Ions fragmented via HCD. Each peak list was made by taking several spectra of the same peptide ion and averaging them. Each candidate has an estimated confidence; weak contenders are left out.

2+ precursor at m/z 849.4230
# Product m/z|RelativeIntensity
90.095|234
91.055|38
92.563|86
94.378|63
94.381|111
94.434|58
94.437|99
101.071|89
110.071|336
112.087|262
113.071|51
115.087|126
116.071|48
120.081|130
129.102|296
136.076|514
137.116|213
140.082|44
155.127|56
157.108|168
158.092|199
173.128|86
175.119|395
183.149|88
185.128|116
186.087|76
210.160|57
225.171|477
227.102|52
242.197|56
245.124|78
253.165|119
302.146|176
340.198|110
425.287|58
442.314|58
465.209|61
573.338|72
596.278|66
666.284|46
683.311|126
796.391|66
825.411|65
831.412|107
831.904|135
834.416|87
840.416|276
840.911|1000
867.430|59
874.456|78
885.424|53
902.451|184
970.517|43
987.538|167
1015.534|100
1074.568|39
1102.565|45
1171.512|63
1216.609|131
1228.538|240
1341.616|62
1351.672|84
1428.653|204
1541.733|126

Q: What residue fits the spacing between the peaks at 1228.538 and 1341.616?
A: Peak-to-peak difference 113.078; matches leucine or isoleucine (L/I), residue mass 113.084.

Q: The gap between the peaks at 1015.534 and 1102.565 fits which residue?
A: The gap amounts to 87.031; the matching residue is serine (S) at residue mass 87.032.

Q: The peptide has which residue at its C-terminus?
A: The residue is arginine (R).

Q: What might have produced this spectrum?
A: RISIGGGSCAISGGYGSR
ID confidence: 99%

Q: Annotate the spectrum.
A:
112.087	imm R-NH3
136.076	imm Y
157.108	y1-H2O
158.092	y1-NH3
175.119	y1
185.128	int AI
242.197	a2
245.124	y2-NH3
253.165	b2-NH3
302.146	y3-NH3
340.198	b3-NH3
465.209	y4-NH3
596.278	y6
666.284	y7-NH3
683.311	y7
796.391	y8
831.412	b9
840.416	p-H2O 2+
840.911	p-NH3 2+
867.430	y9
874.456	a10
885.424	b10-NH3
902.451	b10
987.538	a11
1015.534	b11
1074.568	a12
1102.565	b12
1171.512	y13
1216.609	b14
1228.538	y14
1341.616	y15
1428.653	y16
1541.733	y17

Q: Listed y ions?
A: y1, y6, y7, y8, y9, y13, y14, y15, y16 and y17.

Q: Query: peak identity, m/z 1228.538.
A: The signal at m/z 1228.538 is annotated y14: the last 14 residues (GGGSCAISGGYGSR), charge 1+.

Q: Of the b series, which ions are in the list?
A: b9, b10, b11, b12 and b14.